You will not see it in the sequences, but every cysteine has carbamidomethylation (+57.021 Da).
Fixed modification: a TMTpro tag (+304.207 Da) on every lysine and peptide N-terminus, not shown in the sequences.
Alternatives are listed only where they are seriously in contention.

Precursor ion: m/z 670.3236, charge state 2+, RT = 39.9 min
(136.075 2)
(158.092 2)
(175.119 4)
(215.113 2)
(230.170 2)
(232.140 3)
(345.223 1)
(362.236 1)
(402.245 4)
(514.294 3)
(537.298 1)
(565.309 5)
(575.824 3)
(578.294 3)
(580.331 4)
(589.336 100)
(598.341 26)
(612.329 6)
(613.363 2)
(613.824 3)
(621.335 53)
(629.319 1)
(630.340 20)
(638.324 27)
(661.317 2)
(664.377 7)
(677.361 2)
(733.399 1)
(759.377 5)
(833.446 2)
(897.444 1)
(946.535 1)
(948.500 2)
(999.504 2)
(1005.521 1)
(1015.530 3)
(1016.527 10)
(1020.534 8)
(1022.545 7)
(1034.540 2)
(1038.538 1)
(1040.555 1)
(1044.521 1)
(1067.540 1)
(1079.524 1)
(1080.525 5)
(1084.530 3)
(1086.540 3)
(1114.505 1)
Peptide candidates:
* GM[Oxidation]S[Phospho]VYGLGR (99%)
Precursor mass error: -0.1 ppm
Bonds covered: 7 of 8
Protein's organism: Homo sapiens
Observed mass: 1338.633 Da
Matched peaks: y1 175.119; y2 232.140; y3 345.223; y4 402.245; y5 565.309; y6 664.377; b1 362.236; y1-NH3 158.092; y2-NH3 215.113; y7-H3PO4 733.399; b3-H3PO4 578.294; b4-H3PO4 677.361; b6-H3PO4 897.444; prec-H3PO4²⁺ 621.335; prec-CH4SO²⁺ 638.324; prec-H2O²⁺ 661.317; Y immonium 136.075

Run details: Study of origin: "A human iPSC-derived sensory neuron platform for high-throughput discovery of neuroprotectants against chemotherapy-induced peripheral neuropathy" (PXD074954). Sample source (organism): Homo sapiens. Conditions of this sample: run type: fraction series; extract: Fe-NTA phosphopeptide enrichment; fraction: 13. The proteins were cleaved with trypsin. Instrument = Orbitrap Ascend; fragmentation = HCD.